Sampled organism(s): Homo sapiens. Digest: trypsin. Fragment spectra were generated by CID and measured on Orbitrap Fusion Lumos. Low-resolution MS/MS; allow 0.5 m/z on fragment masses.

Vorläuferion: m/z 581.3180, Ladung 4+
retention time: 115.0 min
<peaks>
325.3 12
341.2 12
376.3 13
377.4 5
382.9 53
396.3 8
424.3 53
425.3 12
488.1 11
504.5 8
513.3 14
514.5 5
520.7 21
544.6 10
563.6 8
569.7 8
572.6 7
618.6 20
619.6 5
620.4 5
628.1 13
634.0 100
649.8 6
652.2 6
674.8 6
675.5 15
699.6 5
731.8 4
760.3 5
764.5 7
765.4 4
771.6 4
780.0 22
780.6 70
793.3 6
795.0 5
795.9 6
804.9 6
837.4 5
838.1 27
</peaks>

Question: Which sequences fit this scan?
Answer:
#1 [TMT6plex]-GHPQDPLLSQFSAMAHK[TMT6plex], probability 99%

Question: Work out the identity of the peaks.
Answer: b4++ at 325.3 | y1 at 376.3 | y1 M+1 at 377.4 | b5++ at 382.9 | a2 at 396.3 | b2 at 424.3 | b2 M+1 at 425.3 | b7++ or y11+++ at 488.1 | y2 at 513.3 | y2 M+1 at 514.5 | y12+++ at 520.7 | b8++ at 544.6 | y9++ at 618.6 | y15+++ at 634.0 | b5 at 764.5 | b5 M+1 at 765.4 | y12++ at 780.0 | y13++ at 837.4

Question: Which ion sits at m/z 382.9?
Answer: It is b5++ at m/z 382.9: the first 5 residues (GHPQD), charge 2+.

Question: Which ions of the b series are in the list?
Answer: b2, b4, b5 and b8.

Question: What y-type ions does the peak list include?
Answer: y1, y2, y9, y12, y13 and y15.